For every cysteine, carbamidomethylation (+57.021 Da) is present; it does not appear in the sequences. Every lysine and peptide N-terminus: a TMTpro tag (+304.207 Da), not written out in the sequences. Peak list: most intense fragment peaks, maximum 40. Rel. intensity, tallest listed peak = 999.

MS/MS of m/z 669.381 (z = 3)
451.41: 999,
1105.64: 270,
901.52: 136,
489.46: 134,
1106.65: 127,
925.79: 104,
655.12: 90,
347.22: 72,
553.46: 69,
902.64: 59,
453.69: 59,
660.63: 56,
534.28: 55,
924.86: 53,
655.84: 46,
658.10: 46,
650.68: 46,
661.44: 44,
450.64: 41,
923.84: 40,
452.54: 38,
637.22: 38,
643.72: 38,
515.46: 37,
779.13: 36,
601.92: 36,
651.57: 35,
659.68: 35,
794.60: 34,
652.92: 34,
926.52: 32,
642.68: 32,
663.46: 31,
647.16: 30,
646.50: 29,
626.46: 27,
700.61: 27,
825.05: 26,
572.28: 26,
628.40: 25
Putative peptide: TQPFQAQPPQQK, 0.90
Chemical formula: C78[13C]14H146N20[15N]4O25; Backbone bonds with an ion: 5 of 11; Organism: Homo sapiens; Observed mass: 2005.121 Da; Residues whose order the peaks leave open: T1-Q2, P3-A6, P9-Q11
Assigned peaks: 451.41 = y1, 901.52 = y5, 515.46 = y6++, 534.28 = b2, 489.46 = b6++, 1105.64 = b7, 553.46 = b7++, 601.92 = b8++, 452.54 = y1 M+1, 902.64 = y5 M+1, 1106.65 = b7 M+1

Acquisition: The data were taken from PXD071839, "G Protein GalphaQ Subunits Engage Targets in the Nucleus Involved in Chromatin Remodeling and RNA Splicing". The analysed material came from Homo sapiens. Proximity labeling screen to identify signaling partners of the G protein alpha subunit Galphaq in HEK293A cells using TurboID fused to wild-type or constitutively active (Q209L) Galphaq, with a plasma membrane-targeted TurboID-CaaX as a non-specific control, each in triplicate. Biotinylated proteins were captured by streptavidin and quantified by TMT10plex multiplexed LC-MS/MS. Recorded for this sample: strain: HEK293A; material: cells; extract: streptavidin pulldown of biotinylated proteins; multiplexed conditions: Galphaq(Q209L)-TurboID, Galphaq(wild type)-TurboID, TurboID-CaaX control. For digestion, trypsin was used. Measured on Orbitrap Fusion (CID). Fragments were measured at unit resolution, so match them within 0.5 m/z.